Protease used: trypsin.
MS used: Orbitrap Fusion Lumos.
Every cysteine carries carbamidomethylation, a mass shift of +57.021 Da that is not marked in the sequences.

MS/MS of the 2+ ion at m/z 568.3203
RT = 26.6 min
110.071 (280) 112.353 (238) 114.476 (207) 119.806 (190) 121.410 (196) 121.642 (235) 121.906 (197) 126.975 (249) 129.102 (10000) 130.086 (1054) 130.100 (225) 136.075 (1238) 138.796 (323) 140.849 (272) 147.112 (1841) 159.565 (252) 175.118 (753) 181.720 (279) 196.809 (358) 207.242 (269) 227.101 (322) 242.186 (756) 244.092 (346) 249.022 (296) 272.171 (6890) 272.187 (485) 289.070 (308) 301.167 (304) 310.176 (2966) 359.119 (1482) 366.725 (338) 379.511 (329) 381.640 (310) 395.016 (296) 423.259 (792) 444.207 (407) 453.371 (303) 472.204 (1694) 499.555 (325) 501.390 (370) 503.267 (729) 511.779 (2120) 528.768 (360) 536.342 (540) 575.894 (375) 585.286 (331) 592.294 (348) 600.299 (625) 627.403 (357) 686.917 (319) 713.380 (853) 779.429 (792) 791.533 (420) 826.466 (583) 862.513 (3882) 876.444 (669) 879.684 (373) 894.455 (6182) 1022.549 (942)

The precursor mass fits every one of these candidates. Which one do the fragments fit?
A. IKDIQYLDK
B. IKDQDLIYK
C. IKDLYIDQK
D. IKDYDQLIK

Answer B: IKDQDLIYK. For the b and y ions, the match counts are 6 for A, 12 for B, 6 for C and 7 for D.

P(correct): 0.99
Ion assignments: y1 = 147.112, y2 = 310.176, y3 = 423.259, y4 = 536.342, y6 = 779.429, y7 = 894.455, y8 = 1022.549, y8++ = 511.779, b2 = 242.186, b5 = 600.299, b6 = 713.380, b7 = 826.466, y1-H2O = 129.102, y1-NH3 = 130.086, y7-H2O = 876.444, y8-NH3++ = 503.267, int(DQD) = 359.119, int(DQDL) = 472.204, imm. Y = 136.075